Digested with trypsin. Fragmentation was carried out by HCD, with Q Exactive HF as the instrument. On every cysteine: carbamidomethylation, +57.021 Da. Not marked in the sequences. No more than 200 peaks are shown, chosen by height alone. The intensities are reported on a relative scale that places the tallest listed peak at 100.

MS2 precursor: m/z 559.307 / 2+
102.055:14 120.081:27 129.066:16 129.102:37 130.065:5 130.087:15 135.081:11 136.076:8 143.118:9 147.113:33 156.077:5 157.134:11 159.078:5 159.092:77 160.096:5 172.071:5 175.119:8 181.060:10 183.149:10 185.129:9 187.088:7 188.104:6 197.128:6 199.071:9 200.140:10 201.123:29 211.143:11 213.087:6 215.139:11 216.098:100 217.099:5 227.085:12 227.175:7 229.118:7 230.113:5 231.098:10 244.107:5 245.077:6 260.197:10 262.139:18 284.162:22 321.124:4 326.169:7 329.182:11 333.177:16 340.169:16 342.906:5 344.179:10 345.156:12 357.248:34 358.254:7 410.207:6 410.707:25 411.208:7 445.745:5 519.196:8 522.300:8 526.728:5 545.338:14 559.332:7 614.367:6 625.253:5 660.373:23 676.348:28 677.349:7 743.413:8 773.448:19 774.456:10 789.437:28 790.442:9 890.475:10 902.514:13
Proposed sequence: TNILTEIADK, probability 99%
Modified residues: none | Elemental formula: C48H84N12O18 | Calculated monoisotopic mass: 1116.6027 Da | Bonds covered: 6 of 9 | Order not fixed by the main ion series: T1-N2, T5-I7
What each peak is:
147.113,y1
262.139,y2
333.177,y3
676.348,y6
789.437,y7
902.514,y8
216.098,b2
329.182,b3
129.102,y1-H2O
130.087,y1-NH3
199.071,b2-NH3
188.104,a2
326.169,int LTE-H2O
344.179,int LTE
102.055,Imm-E
217.099,b2 M+1
677.349,y6 M+1
790.442,y7 M+1